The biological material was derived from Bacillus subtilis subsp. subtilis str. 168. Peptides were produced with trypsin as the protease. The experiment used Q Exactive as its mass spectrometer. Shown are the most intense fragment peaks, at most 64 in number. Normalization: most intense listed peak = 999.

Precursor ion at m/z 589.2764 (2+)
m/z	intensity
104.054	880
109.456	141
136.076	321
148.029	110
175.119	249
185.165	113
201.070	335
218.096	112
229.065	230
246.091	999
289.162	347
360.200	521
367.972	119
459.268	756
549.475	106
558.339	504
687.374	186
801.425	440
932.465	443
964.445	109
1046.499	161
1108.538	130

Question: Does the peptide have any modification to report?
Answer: No modifications to list.

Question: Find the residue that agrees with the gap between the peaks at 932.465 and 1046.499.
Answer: The observed gap, 114.034, agrees with the residue mass of asparagine (N), 114.043.

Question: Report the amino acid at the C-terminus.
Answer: R, arginine.

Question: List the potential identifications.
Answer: {"MNMNEVVANR": "confident"}

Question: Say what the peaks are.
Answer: 104.054 M immonium, 175.119 y1, 218.096 a2, 229.065 b2-NH3, 246.091 b2, 289.162 y2, 360.200 y3, 459.268 y4, 558.339 y5, 687.374 y6, 801.425 y7, 932.465 y8, 1046.499 y9

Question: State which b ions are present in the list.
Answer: b2.

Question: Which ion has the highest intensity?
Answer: The peak at m/z 246.091 belongs to b2, i.e. the first 2 residues (MN), charge 1+.

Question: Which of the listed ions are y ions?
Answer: y1, y2, y3, y4, y5, y6, y7, y8 and y9.